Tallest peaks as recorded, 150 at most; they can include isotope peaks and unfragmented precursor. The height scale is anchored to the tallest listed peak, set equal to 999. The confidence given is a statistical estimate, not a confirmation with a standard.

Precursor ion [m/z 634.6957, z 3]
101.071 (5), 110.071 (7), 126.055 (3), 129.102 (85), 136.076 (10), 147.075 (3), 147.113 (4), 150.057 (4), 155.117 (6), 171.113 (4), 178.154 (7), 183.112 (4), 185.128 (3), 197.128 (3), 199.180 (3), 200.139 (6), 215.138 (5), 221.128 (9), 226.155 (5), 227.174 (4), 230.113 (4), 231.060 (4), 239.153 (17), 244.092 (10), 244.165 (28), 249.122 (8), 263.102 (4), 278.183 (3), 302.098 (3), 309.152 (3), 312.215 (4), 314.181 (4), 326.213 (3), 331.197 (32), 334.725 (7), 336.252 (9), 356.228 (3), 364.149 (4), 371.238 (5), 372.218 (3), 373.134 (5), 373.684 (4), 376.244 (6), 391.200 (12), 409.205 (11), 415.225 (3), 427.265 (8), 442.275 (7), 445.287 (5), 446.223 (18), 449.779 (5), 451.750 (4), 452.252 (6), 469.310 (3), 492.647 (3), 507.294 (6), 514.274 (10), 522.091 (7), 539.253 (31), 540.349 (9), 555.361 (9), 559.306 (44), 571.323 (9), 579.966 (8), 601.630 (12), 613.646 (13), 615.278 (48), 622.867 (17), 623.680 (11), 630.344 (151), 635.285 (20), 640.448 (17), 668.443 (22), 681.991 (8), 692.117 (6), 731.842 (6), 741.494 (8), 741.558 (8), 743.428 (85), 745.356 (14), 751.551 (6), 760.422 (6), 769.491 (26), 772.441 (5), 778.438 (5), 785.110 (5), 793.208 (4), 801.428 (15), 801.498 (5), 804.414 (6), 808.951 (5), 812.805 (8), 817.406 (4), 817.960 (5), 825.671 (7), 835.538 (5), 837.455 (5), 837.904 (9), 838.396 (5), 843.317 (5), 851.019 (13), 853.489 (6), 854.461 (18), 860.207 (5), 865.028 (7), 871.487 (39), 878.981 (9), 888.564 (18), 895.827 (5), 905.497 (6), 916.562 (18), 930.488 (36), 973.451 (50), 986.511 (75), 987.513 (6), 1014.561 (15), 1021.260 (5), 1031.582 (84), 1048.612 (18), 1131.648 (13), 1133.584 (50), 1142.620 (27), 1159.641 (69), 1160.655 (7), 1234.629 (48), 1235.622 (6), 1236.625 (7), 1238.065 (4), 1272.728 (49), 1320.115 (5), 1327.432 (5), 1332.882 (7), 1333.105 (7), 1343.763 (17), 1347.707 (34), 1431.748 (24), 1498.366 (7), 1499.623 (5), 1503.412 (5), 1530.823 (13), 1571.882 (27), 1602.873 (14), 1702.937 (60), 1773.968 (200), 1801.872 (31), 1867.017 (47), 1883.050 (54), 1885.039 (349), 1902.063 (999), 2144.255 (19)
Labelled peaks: 147.113 -> y1 +K; 244.165 -> y2 +P; 331.197 -> y3 +S; 446.223 -> y4 +D; 559.306 -> y5 +L; 630.344 -> y6 +A; 743.428 -> y7 +L; 372.218 -> y7^2; 871.487 -> y8 +Q; 986.511 -> y9 +D; 1133.584 -> y10 +F; 1234.629 -> y11 +T; 1347.707 -> y12 +L; 1702.937 -> y16; 1773.968 -> y17 +A; 200.139 -> b2 +KA; 314.181 -> b4 +GG; 442.275 -> b5 +K; 555.361 -> b6 +I; 278.183 -> b6^2; 668.443 -> b7 +L; 334.725 -> b7^2; 769.491 -> b8 +T; 916.562 -> b9 +F; 1031.582 -> b10 +D; 1159.641 -> b11 +Q; 1272.728 -> b12 +L; 1343.763 -> b13 +A; 1571.882 -> b15 +LD; 129.102 -> y1-H2O; 226.155 -> y2-H2O; 854.461 -> y8-NH3; 878.981 -> y17-NH3^2; 183.112 -> b2-NH3; 326.213 -> b7-NH3^2; 376.244 -> b8-H2O^2; 449.779 -> b9-H2O^2; 1014.561 -> b10-NH3; 507.294 -> b10-H2O^2; 1142.620 -> b11-NH3; 571.323 -> b11-H2O^2; 640.448 -> a7; 741.494 -> a8; 888.564 -> a9; 1131.648 -> a11; 1902.063 -> precursor; 356.228 -> int GGKI; 364.149 -> int TFD; 101.071 -> imm. Q; 987.513 -> y9 13C; 1160.655 -> b11 13C; 1235.622 -> y11 13C; 1236.625 -> y11 13C2
Proposed peptides:
* KAGGKILTFDQLALDSPK (confidence 99%)
Modifications: none
Theoretical neutral mass: 1901.0622 Da
Error: +1.6 ppm
Explained intensity: 66%
Protein match: Large ribosomal subunit protein eL18 (RPL18, Q5E973)
Residues: 115-132
Species: Bos taurus
Stretches of unproven order: none

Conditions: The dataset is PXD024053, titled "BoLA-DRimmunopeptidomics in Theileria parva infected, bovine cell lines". The sample was prepared from Bos taurus. Take into account that no protease digestion was applied to these peptides.